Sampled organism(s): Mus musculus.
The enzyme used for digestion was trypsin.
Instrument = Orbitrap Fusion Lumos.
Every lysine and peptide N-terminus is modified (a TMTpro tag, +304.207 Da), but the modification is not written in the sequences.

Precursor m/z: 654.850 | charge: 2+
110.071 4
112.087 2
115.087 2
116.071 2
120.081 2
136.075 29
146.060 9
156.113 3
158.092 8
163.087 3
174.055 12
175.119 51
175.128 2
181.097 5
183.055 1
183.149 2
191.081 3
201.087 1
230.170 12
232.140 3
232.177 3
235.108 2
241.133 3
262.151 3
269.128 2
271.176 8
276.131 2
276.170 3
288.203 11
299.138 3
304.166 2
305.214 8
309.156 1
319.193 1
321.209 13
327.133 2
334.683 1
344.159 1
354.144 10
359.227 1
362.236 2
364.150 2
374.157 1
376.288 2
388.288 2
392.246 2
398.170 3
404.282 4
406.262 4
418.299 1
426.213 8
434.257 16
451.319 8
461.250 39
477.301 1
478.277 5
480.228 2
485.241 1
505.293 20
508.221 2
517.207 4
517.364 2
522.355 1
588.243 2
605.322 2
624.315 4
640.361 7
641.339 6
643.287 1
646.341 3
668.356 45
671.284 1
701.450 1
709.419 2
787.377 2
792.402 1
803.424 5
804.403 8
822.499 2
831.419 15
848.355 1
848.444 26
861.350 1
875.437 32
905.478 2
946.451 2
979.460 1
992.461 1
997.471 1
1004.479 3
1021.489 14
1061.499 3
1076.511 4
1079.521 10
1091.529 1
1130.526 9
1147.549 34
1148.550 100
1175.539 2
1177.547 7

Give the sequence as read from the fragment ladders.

The neutral mass is 1307.685 Da for the 2+ precursor at m/z 654.850.

Beginning at water plus a proton (19.018), read the y ions from the C-terminus:
y1 175.119: +156.101 = R
y2 288.203: +113.084 = L/I
y3 478.277: +190.074 = W(+3.99)
y4 641.339: +163.062 = Y
y5 804.403: +163.064 = Y
y6 875.437: +71.034 = A
End of the y ladder to MH+: 433.26 = E with the terminal +304.21

b ladder, read from the N-terminal end, beginning with a proton (1.007):
b1 434.257: +433.250 = E with the terminal +304.21
b2 505.293: +71.036 = A
b3 668.356: +163.063 = Y
b4 831.419: +163.063 = Y
b5 1021.489: +190.070 = W(+3.99)
From the last b ion to the whole peptide (MH+ - H2O): 269.19 = tentatively L/I + R, order unknown

Peptide matched to the spectrum: EAYYW(+3.99)LR, computed mass 1307.683 Da. The ladders do not distinguish L from I.

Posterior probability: 90%
Peak labels: 112.087 (imm(R-17)), 136.075 (imm(Y)), 158.092 (y1-17), 175.119 (y1), 235.108 (int(AY)), 271.176 (y2-17), 276.170 (int(W(+3.99)L-28)), 288.203 (y2), 299.138 (int(YY-28)), 304.166 (int(W(+3.99)L)), 305.214 (whole tag), 327.133 (int(YY)), 354.144 (int(YW(+3.99))), 398.170 (int(AYY)), 406.262 (a1), 434.257 (b1), 461.250 (y3-17), 477.301 (a2), 478.277 (y3), 505.293 (b2), 517.207 (int(YYW(+3.99))), 588.243 (int(AYYW(+3.99))), 624.315 (y4-17), 640.361 (a3), 641.339 (y4), 646.341 (precursor-17^2), 668.356 (b3), 787.377 (y5-17), 803.424 (a4), 804.403 (y5), 831.419 (b4), 875.437 (y6), 1021.489 (b5)